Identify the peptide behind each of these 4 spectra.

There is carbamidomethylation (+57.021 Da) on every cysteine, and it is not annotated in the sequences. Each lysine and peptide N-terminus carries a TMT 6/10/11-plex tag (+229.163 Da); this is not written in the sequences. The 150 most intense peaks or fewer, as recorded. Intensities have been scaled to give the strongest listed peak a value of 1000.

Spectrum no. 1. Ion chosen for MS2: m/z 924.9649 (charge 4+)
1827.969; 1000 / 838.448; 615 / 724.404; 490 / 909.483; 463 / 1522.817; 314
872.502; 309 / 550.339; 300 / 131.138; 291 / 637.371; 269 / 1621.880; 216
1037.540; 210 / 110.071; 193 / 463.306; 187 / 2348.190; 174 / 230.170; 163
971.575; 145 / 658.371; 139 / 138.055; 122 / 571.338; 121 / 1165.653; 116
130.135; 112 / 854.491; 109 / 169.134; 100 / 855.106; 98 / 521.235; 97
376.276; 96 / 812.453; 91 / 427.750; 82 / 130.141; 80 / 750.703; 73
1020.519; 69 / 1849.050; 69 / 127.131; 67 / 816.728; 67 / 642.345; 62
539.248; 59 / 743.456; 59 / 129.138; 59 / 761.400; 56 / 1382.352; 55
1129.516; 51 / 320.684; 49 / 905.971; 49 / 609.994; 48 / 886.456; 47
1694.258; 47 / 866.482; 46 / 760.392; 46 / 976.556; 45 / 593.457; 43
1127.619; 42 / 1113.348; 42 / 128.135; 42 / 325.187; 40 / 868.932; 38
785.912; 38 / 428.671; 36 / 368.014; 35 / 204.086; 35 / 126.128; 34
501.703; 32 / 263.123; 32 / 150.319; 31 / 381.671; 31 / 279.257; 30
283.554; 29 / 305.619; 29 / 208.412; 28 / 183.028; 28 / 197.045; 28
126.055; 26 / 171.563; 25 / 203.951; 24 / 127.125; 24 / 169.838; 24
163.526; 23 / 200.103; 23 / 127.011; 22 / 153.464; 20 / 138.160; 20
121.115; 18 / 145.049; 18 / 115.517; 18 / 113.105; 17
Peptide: GGQVSLTVHGTQQVHS(+79.97)PPEQSPVQANSSSSK
Probability correct: 90%
Competing matches: GGQVSLTVHGTQQVHSPPEQS(+79.97)PVQANSSSSK (10%)
Localization is not certain.
Mass error: -0.1 ppm
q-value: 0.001
From protein: MHC class II regulatory factor RFX1 (RFX1, P22670)
Residues the ladder does not order: G1-V4, L6-T7, H9-G10, T11-Q13, H15-S16, P17-V23
Fragment assignments under the best match:
m/z 376.276: y1 +K
m/z 463.306: y2 +S
m/z 550.339: y3 +S
m/z 637.371: y4 +S
m/z 724.404: y5 +S
m/z 838.448: y6 +N
m/z 909.483: y7 +A
m/z 1037.540: y8 +Q
m/z 886.456: y15++
m/z 571.338: b4
m/z 658.371: b5 +S
m/z 872.502: b7 +LT
m/z 971.575: b8 +V
m/z 1165.653: b10 +HG
m/z 1522.817: b13 +TQQ
m/z 1621.880: b14 +V
m/z 1020.519: y8-NH3
m/z 854.491: b7-H2O
m/z 1827.969: b16-H3PO4
m/z 200.103: QA internal
m/z 325.187: PVQ internal
m/z 539.248: PPEQS internal
m/z 110.071: H immonium
m/z 230.170: tag ion
m/z 126.128: tag reporter
m/z 127.125: tag reporter
m/z 127.131: tag reporter
m/z 128.135: tag reporter
m/z 129.138: tag reporter
m/z 130.135: tag reporter
m/z 130.141: tag reporter
m/z 131.138: tag reporter

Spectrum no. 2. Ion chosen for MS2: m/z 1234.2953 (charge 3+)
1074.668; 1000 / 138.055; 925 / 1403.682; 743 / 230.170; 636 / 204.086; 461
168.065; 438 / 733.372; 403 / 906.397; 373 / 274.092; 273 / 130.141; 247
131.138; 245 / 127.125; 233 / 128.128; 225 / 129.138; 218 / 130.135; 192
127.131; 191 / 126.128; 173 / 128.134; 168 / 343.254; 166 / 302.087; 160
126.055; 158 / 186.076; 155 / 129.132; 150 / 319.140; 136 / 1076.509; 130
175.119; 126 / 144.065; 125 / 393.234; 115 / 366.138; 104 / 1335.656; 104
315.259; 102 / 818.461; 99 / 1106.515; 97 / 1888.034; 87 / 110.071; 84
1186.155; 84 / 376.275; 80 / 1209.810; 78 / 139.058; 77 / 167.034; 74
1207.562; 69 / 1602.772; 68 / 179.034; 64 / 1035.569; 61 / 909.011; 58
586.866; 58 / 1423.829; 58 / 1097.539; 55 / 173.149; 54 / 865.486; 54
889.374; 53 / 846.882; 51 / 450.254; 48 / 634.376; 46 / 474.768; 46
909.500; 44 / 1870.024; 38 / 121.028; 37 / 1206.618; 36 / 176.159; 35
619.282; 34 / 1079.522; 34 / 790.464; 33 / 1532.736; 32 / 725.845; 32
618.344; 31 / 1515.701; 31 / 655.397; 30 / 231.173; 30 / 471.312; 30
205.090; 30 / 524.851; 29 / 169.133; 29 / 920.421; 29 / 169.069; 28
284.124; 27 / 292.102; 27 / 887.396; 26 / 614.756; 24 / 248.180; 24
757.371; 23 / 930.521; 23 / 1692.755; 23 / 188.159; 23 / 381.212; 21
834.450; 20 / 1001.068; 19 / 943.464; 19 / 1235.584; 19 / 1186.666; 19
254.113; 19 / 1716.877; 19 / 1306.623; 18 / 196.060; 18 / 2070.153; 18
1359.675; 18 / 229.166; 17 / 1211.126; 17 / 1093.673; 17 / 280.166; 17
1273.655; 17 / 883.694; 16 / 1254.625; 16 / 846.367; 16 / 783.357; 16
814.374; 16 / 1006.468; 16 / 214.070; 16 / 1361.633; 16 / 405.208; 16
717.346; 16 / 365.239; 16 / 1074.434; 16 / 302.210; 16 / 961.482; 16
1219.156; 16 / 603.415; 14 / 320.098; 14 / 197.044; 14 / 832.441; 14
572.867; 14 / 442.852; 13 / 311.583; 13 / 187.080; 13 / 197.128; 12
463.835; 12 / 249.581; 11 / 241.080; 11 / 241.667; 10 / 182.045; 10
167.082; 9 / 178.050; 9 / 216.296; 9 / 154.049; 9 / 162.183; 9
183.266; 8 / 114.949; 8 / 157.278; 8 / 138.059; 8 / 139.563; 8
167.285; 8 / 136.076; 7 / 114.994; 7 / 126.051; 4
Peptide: LQYKT(+79.97)PPPSYNSALAQPVTTVPSMGETER
Probability correct: 85%
Competing matches: LQYKTPPPS(+79.97)YNSALAQPVTTVPSMGETER (10%)
Localization is not certain.
Mass error: +0.4 ppm
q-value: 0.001
From protein: UV radiation resistance-associated gene protein (UVRAG, Q9P2Y5)
Residues the ladder does not order: K4-L14, A15-Q16, T20-V21, P22-E26, T27-E28
Fragment assignments under the best match:
m/z 175.119: y1 +R
m/z 405.208: y3 +TE
m/z 906.397: y8
m/z 1106.515: y10 +TV
m/z 1207.562: y11 +T
m/z 1306.623: y12 +V
m/z 1403.682: y13 +P
m/z 1602.772: y15 +AQ
m/z 343.254: b1 +L
m/z 471.312: b2 +Q
m/z 634.376: b3 +Y
m/z 889.374: y8-NH3
m/z 757.371: y14-H2O++
m/z 1074.668: b5-H3PO4
m/z 865.486: b11-H3PO4++
m/z 909.011: b12-H3PO4++
m/z 1888.034: b13-H3PO4
m/z 1001.068: b14-H3PO4++
m/z 315.259: a1
m/z 136.076: Y immonium
m/z 230.170: tag ion
m/z 126.128: tag reporter
m/z 127.125: tag reporter
m/z 127.131: tag reporter
m/z 128.128: tag reporter
m/z 128.134: tag reporter
m/z 129.132: tag reporter
m/z 129.138: tag reporter
m/z 130.135: tag reporter
m/z 130.141: tag reporter
m/z 131.138: tag reporter
m/z 231.173: tag ion iso1

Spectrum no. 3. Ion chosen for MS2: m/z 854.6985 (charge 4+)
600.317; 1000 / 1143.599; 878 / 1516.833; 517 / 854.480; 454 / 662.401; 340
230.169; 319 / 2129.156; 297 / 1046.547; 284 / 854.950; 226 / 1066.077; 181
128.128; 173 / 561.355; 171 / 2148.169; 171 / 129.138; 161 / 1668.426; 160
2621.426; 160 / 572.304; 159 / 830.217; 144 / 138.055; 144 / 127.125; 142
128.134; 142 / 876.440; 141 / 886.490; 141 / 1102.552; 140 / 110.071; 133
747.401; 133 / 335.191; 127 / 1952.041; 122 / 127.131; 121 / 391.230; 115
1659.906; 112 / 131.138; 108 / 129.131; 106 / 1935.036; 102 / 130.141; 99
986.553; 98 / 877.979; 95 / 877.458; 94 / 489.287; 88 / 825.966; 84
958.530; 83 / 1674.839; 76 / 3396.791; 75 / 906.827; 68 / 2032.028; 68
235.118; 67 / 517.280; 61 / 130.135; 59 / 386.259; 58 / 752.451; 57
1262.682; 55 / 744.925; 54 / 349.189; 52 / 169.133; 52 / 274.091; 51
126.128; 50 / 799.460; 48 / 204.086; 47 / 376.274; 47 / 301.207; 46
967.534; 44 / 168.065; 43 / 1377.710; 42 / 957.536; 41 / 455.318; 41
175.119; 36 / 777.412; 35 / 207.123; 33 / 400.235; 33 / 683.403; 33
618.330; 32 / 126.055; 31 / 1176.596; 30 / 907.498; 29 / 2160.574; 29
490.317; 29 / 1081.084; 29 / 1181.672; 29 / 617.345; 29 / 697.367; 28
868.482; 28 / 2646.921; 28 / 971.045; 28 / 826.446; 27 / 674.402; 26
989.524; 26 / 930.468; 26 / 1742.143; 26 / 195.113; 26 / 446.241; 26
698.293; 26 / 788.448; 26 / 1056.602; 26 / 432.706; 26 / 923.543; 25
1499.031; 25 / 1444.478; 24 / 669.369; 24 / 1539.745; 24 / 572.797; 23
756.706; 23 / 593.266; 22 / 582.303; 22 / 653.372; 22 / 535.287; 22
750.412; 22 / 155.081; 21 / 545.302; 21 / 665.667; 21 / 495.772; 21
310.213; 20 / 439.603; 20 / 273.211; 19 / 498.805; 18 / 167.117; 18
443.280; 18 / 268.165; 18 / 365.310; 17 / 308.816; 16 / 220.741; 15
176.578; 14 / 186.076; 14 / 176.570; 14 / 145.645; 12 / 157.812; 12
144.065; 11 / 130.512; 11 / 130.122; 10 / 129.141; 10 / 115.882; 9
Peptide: ASET(+79.97)PPPVAQPKPEAPHPGLETTLQER
Probability correct: 99%
Mass error: +1.7 ppm
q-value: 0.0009
From protein: Coiled-coil and C2 domain-containing protein 1A (CC2D1A, Q6P1N0)
Residues the ladder does not order: S2-E3, P7-Q10, P11-K12, P13-A15, P16-H17, L24-E26
Fragment assignments:
m/z 175.119: y1 +R
m/z 545.302: y4 +LQE
m/z 747.401: y6 +TT
m/z 876.440: y7 +E
m/z 989.524: y8 +L
m/z 1046.547: y9 +G
m/z 1143.599: y10 +P
m/z 572.304: y10++
m/z 1377.710: y12 +PH
m/z 1674.839: y15 +PEA
m/z 2129.156: y17 +PK
m/z 1262.682: y21++
m/z 2621.426: y22 +P
m/z 906.827: y23+++ +P
m/z 301.207: b1 +A
m/z 517.280: b3 +SE
m/z 698.293: b4 +T(+79.97)
m/z 600.317: b4-H3PO4
m/z 697.367: b5-H3PO4
m/z 971.045: b15-H3PO4++
m/z 1176.596: b18-H2O++
m/z 273.211: a1
m/z 489.287: a3
m/z 155.081: PG internal
m/z 167.117: PP-CO internal
m/z 195.113: PP internal
m/z 207.123: PH-CO internal
m/z 235.118: PH internal
m/z 268.165: PVA internal
m/z 391.230: PPPV internal
m/z 455.318: PK internal
m/z 752.451: PKPEA internal
m/z 110.071: H immonium
m/z 230.169: tag ion
m/z 126.128: tag reporter
m/z 127.125: tag reporter
m/z 127.131: tag reporter
m/z 128.128: tag reporter
m/z 128.134: tag reporter
m/z 129.131: tag reporter
m/z 129.138: tag reporter
m/z 129.141: tag reporter
m/z 130.135: tag reporter
m/z 130.141: tag reporter
m/z 131.138: tag reporter

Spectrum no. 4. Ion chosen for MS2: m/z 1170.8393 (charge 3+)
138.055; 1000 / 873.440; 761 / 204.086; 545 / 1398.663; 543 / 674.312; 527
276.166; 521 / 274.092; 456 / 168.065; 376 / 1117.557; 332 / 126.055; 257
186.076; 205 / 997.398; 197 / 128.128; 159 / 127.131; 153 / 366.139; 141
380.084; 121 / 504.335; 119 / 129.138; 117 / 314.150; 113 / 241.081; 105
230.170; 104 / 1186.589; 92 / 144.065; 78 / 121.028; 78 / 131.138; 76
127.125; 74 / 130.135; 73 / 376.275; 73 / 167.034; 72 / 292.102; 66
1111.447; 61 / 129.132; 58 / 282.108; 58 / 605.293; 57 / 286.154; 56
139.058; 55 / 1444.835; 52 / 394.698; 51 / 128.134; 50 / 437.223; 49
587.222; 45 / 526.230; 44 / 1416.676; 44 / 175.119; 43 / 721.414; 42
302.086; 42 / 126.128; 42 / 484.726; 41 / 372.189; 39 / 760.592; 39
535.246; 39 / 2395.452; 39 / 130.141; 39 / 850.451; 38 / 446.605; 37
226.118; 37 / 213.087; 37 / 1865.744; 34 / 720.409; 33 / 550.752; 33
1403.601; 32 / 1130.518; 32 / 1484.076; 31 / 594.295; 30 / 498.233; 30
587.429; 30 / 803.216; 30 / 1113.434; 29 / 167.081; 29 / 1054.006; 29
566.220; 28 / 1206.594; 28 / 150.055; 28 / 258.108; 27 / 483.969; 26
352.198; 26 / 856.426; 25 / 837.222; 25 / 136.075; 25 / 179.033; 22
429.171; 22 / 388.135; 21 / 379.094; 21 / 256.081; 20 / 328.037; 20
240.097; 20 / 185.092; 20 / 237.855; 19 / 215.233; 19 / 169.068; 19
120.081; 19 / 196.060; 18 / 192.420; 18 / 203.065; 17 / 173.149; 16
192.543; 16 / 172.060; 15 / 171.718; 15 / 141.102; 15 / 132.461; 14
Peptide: TCNS(+79.97)PQNSTDSVSDIVPDS(+79.97)PFPGALGSDTR
Probability correct: 90%
Mass error: +1.8 ppm
From protein: Ubiquitin carboxyl-terminal hydrolase 10 (USP10, Q14694)
Residues the ladder does not order: T1-N3, S4-Q6, S8-S19, P20-F21, P22-L25, G26-D28
Fragment assignments:
m/z 175.119: y1 +R
m/z 276.166: y2 +T
m/z 535.246: y5 +GSD
m/z 873.440: y9
m/z 437.223: y9++
m/z 1117.557: y11 +PF
m/z 605.293: b3 +TCN
m/z 997.398: b6 +S(+79.97)PQ
m/z 1111.447: b7 +N
m/z 1186.589: y12-H3PO4
m/z 1398.663: y14-H3PO4
m/z 674.312: b4-H3PO4
m/z 1403.601: b11-H3PO4
m/z 226.118: PGA internal
m/z 380.084: PDS(+79.97) internal
m/z 120.081: F immonium
m/z 230.170: tag ion
m/z 126.128: tag reporter
m/z 127.125: tag reporter
m/z 127.131: tag reporter
m/z 128.128: tag reporter
m/z 128.134: tag reporter
m/z 129.132: tag reporter
m/z 129.138: tag reporter
m/z 130.135: tag reporter
m/z 130.141: tag reporter
m/z 131.138: tag reporter

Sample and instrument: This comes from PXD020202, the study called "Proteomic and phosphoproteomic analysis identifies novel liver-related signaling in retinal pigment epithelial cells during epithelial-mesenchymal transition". The analysed material came from Homo sapiens. enzyme=trypsin. Mass spectrometer: Q Exactive. Charge deconvolution was applied to those fragments whose charge was readable.